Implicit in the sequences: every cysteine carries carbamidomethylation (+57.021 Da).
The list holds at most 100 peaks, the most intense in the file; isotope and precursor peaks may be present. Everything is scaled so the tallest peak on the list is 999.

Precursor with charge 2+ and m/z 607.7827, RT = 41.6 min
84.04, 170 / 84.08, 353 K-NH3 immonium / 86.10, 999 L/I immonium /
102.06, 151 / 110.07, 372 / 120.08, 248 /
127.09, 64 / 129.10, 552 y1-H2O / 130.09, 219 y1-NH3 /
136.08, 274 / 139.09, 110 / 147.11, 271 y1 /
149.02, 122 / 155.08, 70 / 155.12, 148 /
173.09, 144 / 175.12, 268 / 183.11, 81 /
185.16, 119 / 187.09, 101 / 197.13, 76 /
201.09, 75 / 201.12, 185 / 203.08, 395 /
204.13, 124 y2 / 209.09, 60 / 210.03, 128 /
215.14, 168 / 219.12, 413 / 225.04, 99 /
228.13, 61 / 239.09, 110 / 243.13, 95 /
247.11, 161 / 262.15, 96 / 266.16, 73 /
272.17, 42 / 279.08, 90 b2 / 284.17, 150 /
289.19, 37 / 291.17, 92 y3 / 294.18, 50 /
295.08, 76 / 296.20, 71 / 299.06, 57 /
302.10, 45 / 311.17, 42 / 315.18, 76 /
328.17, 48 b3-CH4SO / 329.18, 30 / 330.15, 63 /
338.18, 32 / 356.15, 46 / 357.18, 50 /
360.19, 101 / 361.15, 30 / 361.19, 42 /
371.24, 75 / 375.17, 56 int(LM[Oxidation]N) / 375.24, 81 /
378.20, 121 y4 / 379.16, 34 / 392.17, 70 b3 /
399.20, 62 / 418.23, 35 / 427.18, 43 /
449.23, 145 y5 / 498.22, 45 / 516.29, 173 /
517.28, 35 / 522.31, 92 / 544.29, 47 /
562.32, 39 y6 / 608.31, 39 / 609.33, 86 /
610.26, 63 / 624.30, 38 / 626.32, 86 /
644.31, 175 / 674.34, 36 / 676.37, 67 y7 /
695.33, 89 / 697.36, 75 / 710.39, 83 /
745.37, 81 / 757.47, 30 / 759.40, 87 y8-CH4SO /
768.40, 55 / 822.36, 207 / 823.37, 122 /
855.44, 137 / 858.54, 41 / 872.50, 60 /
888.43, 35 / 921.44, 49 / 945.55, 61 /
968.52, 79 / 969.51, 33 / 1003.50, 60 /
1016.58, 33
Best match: M[Oxidation]MLM[Oxidation]NIASSGK (prob. 65%); alternatively MM[Oxidation]LM[Oxidation]NIASSGK (prob. 30%)
These differ only in where the modification sits.
Species: Schistosoma mansoni

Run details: Origin (species): Schistosoma mansoni. Sample conditions: material: male posterior third (back end); time: adult, 45 days after mouse infection; sex: male. Enzyme: trypsin.